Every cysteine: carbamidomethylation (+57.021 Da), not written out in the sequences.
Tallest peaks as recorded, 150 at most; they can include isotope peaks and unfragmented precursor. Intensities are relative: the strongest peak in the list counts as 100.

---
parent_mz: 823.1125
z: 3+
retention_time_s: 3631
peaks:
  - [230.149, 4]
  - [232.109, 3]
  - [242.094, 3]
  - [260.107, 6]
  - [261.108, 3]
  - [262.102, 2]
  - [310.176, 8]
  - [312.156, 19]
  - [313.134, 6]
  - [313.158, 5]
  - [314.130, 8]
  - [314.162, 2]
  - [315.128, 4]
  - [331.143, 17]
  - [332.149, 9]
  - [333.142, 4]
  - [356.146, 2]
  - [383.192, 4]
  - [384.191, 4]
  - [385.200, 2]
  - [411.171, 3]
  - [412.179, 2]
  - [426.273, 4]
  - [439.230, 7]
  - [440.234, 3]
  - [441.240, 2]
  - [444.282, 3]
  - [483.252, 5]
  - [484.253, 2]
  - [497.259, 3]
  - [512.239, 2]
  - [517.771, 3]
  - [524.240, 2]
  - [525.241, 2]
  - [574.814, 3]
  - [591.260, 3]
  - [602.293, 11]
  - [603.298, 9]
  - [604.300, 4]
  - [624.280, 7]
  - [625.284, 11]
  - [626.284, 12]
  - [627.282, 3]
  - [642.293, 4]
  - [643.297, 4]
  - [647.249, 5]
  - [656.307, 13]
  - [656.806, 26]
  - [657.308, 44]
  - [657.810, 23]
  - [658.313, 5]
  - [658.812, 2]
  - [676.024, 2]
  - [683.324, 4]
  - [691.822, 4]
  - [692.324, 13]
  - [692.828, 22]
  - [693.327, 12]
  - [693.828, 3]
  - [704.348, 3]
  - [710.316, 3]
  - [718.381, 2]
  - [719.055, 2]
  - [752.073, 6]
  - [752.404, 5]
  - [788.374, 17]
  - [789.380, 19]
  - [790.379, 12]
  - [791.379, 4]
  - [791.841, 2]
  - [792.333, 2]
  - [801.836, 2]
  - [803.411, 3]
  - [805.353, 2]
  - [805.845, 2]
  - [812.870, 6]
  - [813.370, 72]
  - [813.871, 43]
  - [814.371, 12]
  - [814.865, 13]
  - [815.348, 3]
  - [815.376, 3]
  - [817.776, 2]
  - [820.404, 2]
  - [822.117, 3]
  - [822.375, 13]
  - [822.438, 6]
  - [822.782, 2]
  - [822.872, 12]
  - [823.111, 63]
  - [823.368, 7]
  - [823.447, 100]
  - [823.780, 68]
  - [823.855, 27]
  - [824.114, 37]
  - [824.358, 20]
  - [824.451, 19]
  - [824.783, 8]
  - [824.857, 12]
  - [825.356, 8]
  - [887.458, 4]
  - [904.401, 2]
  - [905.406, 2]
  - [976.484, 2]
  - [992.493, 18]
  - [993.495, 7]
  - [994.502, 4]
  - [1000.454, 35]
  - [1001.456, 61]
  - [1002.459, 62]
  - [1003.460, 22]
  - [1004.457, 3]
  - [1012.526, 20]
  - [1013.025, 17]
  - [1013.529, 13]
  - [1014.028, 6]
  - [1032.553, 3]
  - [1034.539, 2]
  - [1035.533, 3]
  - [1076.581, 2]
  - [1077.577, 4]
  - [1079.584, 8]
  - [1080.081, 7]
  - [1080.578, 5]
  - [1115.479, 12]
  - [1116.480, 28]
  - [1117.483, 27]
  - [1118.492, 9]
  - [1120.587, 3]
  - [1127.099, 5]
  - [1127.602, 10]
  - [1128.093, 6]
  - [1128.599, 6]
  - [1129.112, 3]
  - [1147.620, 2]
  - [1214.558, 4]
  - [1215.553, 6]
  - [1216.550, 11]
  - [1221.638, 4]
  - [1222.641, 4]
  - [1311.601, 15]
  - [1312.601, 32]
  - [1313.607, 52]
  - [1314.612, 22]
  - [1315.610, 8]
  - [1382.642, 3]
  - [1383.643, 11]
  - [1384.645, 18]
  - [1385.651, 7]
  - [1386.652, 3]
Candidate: TITKPVSCFIVTKPEEVIDYK (confidence 90%)
Error: +3.1 ppm; Matched intensity: 26%; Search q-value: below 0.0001; Observed mass: 2466.316 Da
Matched peaks: y(2) +YK (310.176) | y(8) (992.493) | y(9) +K (1120.587) | y(10) +T (1221.638) | y(17)++ (1012.526) | y(18)++ +K (1076.581) | y(19)++ +T (1127.099) | b(4) (444.282) | b(8) (887.458) | b(9) +F (1034.539) | b(9)++ (517.771) | b(10) +I (1147.620) | b(19)++ (1079.584) | b(4)-H2O (426.273) | p+++ (823.111) | p+++ M+1 (823.447) | p+++ M+2 (823.780) | p+++ M+3 (824.114) | y(8) M+1 (993.495) | y(8) M+2 (994.502) | y(17)++ M+1 (1013.025) | y(17)++ M+2 (1013.529) | y(17)++ M+3 (1014.028) | b(19)++ M+1 (1080.081) | b(19)++ M+2 (1080.578) | y(19)++ M+1 (1127.602) | y(10) M+1 (1222.641)

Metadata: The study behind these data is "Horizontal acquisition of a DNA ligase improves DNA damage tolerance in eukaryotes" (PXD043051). Sample: Adineta vaga. Recorded for this sample: material: whole animal soluble protein extract. The sample was digested using trypsin. Instrument for these spectra: timsTOF Pro.